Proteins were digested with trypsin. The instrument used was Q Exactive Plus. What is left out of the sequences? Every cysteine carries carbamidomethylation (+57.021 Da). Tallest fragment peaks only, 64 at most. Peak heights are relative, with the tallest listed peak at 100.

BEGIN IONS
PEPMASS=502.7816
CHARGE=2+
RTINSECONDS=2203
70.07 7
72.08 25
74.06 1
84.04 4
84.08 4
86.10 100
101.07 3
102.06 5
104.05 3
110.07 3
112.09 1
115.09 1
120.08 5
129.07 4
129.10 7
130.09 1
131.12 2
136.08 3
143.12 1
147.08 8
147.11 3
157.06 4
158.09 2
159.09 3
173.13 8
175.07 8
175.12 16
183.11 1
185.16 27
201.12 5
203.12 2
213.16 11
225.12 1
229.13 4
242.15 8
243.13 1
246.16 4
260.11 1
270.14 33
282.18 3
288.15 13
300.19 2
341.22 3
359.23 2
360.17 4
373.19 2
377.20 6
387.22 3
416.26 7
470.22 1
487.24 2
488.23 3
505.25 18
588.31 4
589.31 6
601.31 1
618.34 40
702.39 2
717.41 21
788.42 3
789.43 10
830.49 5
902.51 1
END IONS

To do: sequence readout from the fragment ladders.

The neutral mass of the precursor (m/z 502.7816, 2+) is 1003.549 Da.

The y series goes from the C-terminus, and its starting value is water plus a proton (19.018):
y1 175.12: +156.10 = R
y2 246.16: +71.04 = A
y3 377.20: +131.04 = M
y4 505.25: +128.05 = Q
y5 618.34: +113.09 = L/I
y6 717.41: +99.07 = V
y7 830.49: +113.08 = L/I
End of the y ladder to MH+: 174.07 = a mass that would fit S + S

Stepping through the b ions from the N-terminus, beginning from a proton (1.007):
b2 175.07: +174.06 = a mass that would fit S + S
b3 288.15: +113.08 = L/I
b4 387.22: +99.07 = V

Result: <gap 174.06>LVLQMAR, incomplete where a mass is shown. Leu and Ile weigh the same, so both are written L.

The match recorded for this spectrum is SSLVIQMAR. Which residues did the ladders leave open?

Gap 174.06 -> SS (174.064)
The whole peptide comes to 1003.548 Da, against 1003.549 measured.

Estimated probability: 0.99
Interpreted peaks:
imm V	72.08
imm Q-NH3	84.04
imm L/I	86.10
imm Q	101.07
imm M	104.05
imm R-NH3	112.09
a2	147.08
b2-H2O	157.06
y1-NH3	158.09
internal SL-CO	173.13
b2	175.07
y1	175.12
internal SL-H2O	183.11
internal LV-CO	185.16
internal SL	201.12
internal LV	213.16
y2-NH3	229.13
internal IQ	242.15
y2	246.16
internal QM	260.11
b3-H2O	270.14
internal SLV-H2O	282.18
b3	288.15
internal SLV	300.19
internal VIQ	341.22
a4	359.23
y3-NH3	360.17
internal IQM	373.19
y3	377.20
b4	387.22
y4-H2O	487.24
y4-NH3	488.23
y4	505.25
y5-NH3	601.31
y5	618.34
y6	717.41
y7	830.49